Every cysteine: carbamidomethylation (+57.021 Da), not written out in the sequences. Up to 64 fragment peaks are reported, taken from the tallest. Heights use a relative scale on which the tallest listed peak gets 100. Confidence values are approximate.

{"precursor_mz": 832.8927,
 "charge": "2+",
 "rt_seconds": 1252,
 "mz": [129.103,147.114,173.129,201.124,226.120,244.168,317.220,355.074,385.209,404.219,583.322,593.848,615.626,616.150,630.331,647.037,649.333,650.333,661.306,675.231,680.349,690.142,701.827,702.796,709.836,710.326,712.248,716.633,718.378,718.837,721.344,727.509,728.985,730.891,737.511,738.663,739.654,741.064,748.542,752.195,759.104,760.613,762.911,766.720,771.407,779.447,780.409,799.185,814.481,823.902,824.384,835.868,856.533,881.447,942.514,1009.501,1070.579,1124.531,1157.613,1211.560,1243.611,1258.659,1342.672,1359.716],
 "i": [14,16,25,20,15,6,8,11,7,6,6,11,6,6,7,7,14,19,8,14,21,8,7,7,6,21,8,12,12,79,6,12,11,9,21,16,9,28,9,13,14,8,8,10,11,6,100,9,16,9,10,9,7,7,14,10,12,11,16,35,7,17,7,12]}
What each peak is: 147.114 [y1], 404.219 [y3], 718.378 [y6], 881.447 [y7], 1009.501 [y8], 1124.531 [y9], 1211.560 [y10], 718.837 [y12++], 129.103 [y1-H2O], 661.306 [y11-H2O++], 709.836 [y12-H2O++], 710.326 [y12-NH3++], 201.124 [a2], 823.902 [parent-H2O++], 824.384 [parent-NH3++]
Proposed sequence: LDPQSDQYNSLQEK - 99%
Chemical formula: C70H109N19O28; Matched intensity: 29%; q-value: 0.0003; Residues the ladder does not order: L1-D2, P3-Q4, N9-L11, Q12-E13

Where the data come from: Protease used: trypsin. Instrument = LTQ Orbitrap Elite; fragmentation = HCD.